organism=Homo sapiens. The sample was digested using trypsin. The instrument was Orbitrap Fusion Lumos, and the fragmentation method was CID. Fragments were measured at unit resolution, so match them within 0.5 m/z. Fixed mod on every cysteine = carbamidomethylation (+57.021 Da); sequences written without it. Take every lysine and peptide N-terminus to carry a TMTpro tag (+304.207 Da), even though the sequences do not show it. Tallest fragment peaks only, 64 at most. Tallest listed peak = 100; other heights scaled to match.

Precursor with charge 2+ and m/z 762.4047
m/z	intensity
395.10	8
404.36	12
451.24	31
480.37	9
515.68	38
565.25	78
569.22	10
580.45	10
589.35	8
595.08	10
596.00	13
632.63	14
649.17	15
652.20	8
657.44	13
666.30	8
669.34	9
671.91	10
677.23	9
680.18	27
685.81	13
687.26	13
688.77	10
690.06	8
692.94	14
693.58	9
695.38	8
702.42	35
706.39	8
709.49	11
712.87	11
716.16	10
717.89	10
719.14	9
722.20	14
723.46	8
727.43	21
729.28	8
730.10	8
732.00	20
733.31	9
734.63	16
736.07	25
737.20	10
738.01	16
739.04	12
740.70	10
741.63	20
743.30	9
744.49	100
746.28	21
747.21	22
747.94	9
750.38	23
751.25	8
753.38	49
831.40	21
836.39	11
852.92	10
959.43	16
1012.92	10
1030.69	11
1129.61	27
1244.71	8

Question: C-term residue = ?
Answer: Phenylalanine [F].

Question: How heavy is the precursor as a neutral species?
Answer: 1522.795 Da. Working: subtract the proton mass 1.00728 from the m/z, then multiply by 2.

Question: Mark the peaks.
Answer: 395.10 (y3); 565.25 (y5); 404.36 (b1); 589.35 (b3); 702.42 (b4); 831.40 (b5); 959.43 (b6); 1129.61 (b8); 1244.71 (b9); 753.38 (precursor-H2O^2)

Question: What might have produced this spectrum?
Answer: VQGLEQAVDNF
Probability correct: 0.99